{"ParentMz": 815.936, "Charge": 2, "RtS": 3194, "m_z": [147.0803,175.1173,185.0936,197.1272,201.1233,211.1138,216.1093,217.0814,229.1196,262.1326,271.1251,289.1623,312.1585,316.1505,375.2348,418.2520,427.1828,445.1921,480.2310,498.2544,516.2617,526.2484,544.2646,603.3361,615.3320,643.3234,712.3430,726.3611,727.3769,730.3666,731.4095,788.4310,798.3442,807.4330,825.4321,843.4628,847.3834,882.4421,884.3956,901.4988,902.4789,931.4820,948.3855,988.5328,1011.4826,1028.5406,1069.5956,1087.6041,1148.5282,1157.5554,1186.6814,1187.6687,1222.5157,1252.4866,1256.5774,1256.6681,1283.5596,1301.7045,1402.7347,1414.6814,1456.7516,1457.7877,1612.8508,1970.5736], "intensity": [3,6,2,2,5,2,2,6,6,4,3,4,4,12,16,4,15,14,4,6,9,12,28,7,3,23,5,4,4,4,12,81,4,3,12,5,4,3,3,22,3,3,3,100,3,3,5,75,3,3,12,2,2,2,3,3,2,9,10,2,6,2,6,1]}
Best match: EVTDVVSIGQEVTVR
P(correct): 99%
Modifications: none
Molecular formula: C69H119N19O26
Monoisotopic mass: 1629.8574 Da
Matched intensity: 84%
Measured neutral mass: 1629.857 Da
Order not shown by the fragments: E1-V2, T13-V14
Peak identities: y9 = 988.5328, y7 = 788.4310, y10 = 1087.6041, b5 = 544.2646, b6 = 643.3234, y8 = 901.4988, y3 = 375.2348, b4-H2O = 427.1828, b4 = 445.1921, y11 = 1186.6814, int(VTD) = 316.1505, b5-H2O = 526.2484, y6 = 731.4095, b8-H2O = 825.4321, y13 = 1402.7347, a5 = 516.2617, y12 = 1301.7045, y5 = 603.3361, y1 = 175.1173, int(TD) = 217.0814, b2 = 229.1196, b14 = 1456.7516, a2 = 201.1233, b7-H2O = 712.3430, y10-H2O = 1069.5956, b3-H2O = 312.1585, b7 = 730.3666, precursor-NH3++ = 807.4330, b11 = 1157.5554, a6 = 615.3320, b9-H2O = 882.4421, b10-NH3 = 1011.4826, b10 = 1028.5406

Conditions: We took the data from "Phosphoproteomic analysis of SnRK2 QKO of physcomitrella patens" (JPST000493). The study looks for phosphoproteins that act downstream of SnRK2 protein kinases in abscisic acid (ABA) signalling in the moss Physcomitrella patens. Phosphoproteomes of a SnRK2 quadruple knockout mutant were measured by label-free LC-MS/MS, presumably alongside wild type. Conditions of this sample: organism: Physcomitrella patens. Protease: trypsin. These spectra were measured on TripleTOF 5600.